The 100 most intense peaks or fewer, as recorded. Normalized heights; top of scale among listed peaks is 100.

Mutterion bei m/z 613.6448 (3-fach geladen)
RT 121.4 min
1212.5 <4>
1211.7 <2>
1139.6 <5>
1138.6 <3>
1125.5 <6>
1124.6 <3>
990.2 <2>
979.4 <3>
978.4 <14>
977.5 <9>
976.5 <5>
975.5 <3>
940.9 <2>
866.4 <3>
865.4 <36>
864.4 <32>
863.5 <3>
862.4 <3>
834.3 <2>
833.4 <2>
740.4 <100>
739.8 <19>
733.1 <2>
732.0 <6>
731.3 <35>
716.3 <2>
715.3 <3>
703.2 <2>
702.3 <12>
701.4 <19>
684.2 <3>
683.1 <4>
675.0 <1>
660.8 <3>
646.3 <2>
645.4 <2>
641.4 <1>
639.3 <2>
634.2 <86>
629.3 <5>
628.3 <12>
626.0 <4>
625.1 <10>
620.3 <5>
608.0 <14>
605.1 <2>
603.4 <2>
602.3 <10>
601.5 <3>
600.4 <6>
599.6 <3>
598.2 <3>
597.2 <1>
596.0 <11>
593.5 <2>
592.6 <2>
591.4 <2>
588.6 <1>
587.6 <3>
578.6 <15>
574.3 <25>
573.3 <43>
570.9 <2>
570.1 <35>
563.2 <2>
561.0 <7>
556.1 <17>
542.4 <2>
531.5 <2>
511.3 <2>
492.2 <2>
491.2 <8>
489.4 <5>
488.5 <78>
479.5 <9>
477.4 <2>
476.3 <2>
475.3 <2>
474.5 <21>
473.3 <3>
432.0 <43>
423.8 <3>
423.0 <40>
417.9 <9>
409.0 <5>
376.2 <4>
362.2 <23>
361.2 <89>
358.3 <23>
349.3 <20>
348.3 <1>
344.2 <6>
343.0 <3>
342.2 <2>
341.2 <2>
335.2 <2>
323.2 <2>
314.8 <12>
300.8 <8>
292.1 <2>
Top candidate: (+229.16)-NFHSFLYQPDWR 0.99
Modified residues: a TMT 6/10/11-plex tag on the N-terminus
Formula: C85[13C]4H120N21[15N]O21
Theoretical neutral mass: 1837.9103 Da
Intensity explained: 51%
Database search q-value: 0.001
Neutral mass: 1837.913 Da
Cleavage: one end was not made by the enzyme
Order taken from the database: N1-F2, W11-R12
Assigned peaks: 314.8 (b3++); 358.3 (b4++); 361.2 (y2); 362.2 (y2 M+1); 432.0 (b5++); 473.3 (b2-H2O); 476.3 (y3); 488.5 (b6++); 491.2 (b2); 492.2 (b2 M+1); 570.1 (b7++); 573.3 (y4); 600.4 (a3); 608.0 (prec-H2O+++); 628.3 (b3); 629.3 (b3 M+1); 634.2 (b8++); 701.4 (y5); 702.3 (y5 M+1); 715.3 (b4); 862.4 (b5); 864.4 (y6); 975.5 (b6); 977.5 (y7); 1124.6 (y8); 1138.6 (b7)

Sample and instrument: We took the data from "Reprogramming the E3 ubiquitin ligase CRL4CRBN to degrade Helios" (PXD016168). The sample was sourced from Homo sapiens. Sample conditions: run type: fraction series; strain: Jurkat; material: cells; health: T-cell acute lymphoblastic leukemia cell line; time: 4 hours; tmt channels: vehicle (DMSO) x3, ALV1 1 µM, ALV2 1 µM; fraction: 1. Proteins were digested with trypsin. Run on Orbitrap Fusion Lumos, fragmented with CID. Fragments were measured at unit resolution, so match them within 0.5 m/z.